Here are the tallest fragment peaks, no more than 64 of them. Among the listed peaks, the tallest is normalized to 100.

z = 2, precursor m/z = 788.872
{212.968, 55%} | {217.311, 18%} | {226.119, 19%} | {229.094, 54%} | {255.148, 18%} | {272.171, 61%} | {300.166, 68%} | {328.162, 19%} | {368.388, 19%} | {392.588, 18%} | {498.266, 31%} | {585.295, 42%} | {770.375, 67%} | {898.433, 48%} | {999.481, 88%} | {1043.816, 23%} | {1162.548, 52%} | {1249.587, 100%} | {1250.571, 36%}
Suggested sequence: GGGGVSYTQGQSPEPR, 0.99
Modifications: none
Explained intensity: 78%
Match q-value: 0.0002
Neutral mass: 1575.729 Da
Ion assignments:
- b4, 229.09
- y2-NH3, 255.15
- y2, 272.17
- a5, 300.17
- b5, 328.16
- y4, 498.27
- y5, 585.30
- y7, 770.38
- y8, 898.43
- y9, 999.48
- y10, 1162.55
- y11, 1249.59

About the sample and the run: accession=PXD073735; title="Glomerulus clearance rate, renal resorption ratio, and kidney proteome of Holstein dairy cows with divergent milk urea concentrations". Source organism: Bos taurus. Proteins were subjected to digestion with trypsin. Mass spectrometer used: Q Exactive HF.